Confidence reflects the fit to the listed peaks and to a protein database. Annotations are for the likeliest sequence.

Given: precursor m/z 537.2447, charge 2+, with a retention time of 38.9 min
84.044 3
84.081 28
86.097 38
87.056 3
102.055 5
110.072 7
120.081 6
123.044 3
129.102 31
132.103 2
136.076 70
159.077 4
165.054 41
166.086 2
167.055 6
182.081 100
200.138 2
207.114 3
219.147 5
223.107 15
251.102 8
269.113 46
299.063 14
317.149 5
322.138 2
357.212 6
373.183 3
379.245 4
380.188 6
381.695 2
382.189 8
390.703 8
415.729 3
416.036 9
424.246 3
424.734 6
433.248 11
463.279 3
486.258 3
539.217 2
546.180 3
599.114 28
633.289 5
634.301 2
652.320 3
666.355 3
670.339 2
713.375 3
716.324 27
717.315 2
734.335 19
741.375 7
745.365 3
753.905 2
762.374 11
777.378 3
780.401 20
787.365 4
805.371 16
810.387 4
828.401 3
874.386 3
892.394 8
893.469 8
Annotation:
mz,ion
182.08,y1
136.08,imm. Y
269.11,y2
86.10,imm. L/I
84.08,imm. K-NH3
716.32,b6-H2O
734.34,b6
805.37,b7
892.39,b8
251.10,y2-H2O
741.38,b7-CH4SO
357.21,b3
633.29,b5
102.06,imm. E
317.15,b5++
159.08,internal AS
787.37,b7-H2O
828.40,b8-CH4SO
486.26,b4
777.38,a7
874.39,b8-H2O
84.04,imm. E-H2O
670.34,b6-CH4SO
717.32,b6-NH3
322.14,y3-H2O
First choice: KLDEM(ox)TASY
How sure: secure, 99%
PTMs: oxidation on M5 | Molecular formula: C45H72N10O18S | Theoretical neutral mass: 1072.4747 Da | Mass error: +0.2 ppm | Protein: IQ motif and SEC7 domain-containing protein 1 (IQSEC1, Q6DN90) | Protein positions: 292-300 | Measured neutral mass: 1072.475 Da | Order not fixed by the main ion series: K1-D3

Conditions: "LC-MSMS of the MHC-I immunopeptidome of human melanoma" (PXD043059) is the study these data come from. Origin (species): Homo sapiens. A protease was not used on the sample before the peptides were measured. Acquisition was done on orbitrap.